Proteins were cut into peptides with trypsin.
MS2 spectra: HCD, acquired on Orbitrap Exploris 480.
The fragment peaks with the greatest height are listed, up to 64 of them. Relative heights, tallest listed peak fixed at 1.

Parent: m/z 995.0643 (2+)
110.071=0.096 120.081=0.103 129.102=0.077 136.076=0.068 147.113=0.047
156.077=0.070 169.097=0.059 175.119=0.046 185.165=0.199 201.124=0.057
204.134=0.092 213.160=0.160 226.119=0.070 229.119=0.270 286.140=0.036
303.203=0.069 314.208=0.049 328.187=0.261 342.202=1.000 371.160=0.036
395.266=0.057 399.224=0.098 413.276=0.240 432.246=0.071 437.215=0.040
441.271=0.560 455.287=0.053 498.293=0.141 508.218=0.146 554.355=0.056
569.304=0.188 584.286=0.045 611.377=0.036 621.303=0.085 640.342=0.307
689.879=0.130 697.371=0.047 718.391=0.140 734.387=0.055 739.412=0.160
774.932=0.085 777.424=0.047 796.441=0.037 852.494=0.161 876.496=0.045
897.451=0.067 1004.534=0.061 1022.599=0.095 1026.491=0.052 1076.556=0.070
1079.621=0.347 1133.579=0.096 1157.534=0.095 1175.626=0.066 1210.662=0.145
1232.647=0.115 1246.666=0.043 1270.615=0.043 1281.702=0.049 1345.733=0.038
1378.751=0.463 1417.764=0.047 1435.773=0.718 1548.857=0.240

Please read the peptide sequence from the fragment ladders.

For precursor m/z 995.0643 and charge 2+: neutral mass 1988.114 Da.

y series (read from the C-terminus; start 19.018, water plus a proton):
y1 147.113: +128.095 = K
y2 204.134: +57.021 = G
y3 303.203: +99.069 = V
y4 432.246: +129.043 = E
y5 569.304: +137.058 = H
y6 640.342: +71.038 = A
y7 739.412: +99.070 = V
y8 852.494: +113.082 = L/I
y10 1022.599: +170.105 = a gap that could be A + V, or G + L/I
y11 1079.621: +57.022 = G
y12 1210.662: +131.041 = M
y13 1281.702: +71.040 = A
y14 1378.751: +97.049 = P
y15 1435.773: +57.022 = G
y16 1548.857: +113.084 = L/I
From: last y ion; to: whole peptide (MH+); difference: 440.26 = a gap that this step does not resolve

Reading the b ions from the N-terminus, with a proton (1.007) as the start:
b2 229.119: +228.112 = a gap that could be D + L/I, or E + V, or M + P
b3 342.202: +113.083 = L/I
b4 441.271: +99.069 = V
b5 554.355: +113.084 = L/I
b6 611.377: +57.022 = G

Result: [gap 228.112]LVLGPAMG[gap 170.105]LVAHEVGK, incomplete where a mass is shown. L stands for leucine or isoleucine, which have the same mass.

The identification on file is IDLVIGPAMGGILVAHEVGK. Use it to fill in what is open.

Gap 228.112 -> ID (228.111)
Gap 170.105 -> GI (170.106)
Its calculated mass is 1988.113 Da, and the precursor gives 1988.114.

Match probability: 0.99
Peak labels: H immonium at 110.07 | y1-H2O at 129.10 | y1 at 147.11 | internal-PA at 169.10 | internal-LV-CO at 185.17 | a2 at 201.12 | y2 at 204.13 | internal-LV at 213.16 | internal-GPA at 226.12 | b2 at 229.12 | internal-EVG at 286.14 | y3 at 303.20 | a3 at 314.21 | internal-DLV at 328.19 | b3 at 342.20 | a4 at 413.28 | y4 at 432.25 | internal-VAHE at 437.22 | b4 at 441.27 | b5 at 554.36 | y5 at 569.30 | b6 at 611.38 | y6 at 640.34 | y14(2+) at 689.88 | y15(2+) at 718.39 | y7 at 739.41 | y16(2+) at 774.93 | y8 at 852.49 | y10 at 1022.60 | y11 at 1079.62 | y12 at 1210.66 | y13 at 1281.70 | y14 at 1378.75 | y15-H2O at 1417.76 | y15 at 1435.77 | y16 at 1548.86